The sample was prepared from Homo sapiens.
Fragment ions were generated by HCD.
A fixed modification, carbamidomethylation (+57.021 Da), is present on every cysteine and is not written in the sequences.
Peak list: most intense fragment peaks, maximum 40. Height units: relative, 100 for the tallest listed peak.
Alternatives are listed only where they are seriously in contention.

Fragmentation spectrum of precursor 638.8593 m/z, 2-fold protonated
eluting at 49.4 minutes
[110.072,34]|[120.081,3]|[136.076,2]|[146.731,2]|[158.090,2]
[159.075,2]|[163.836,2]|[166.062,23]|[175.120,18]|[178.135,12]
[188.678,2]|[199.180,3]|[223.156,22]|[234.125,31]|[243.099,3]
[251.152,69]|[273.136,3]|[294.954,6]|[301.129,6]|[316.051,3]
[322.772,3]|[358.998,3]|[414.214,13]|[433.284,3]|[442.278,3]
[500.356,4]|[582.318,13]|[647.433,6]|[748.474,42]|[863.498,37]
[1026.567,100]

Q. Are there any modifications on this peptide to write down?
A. No modifications to list.

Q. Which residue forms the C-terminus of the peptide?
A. It is arginine (R).

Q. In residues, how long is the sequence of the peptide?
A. Its length is 10 residues.

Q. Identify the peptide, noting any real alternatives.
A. LHYDTFLVIR
Confidence: firm, 99%

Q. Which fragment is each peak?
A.
y8: 1026.567
b2: 251.152
y6: 748.474
y7: 863.498
imm. H: 110.072
a2: 223.156
y1: 175.120
b3: 414.214
y9++: 582.318
y5: 647.433
internal-HY: 301.129
y4: 500.356
internal-HY-CO: 273.136
imm. F: 120.081
imm. Y: 136.076
y1-NH3: 158.090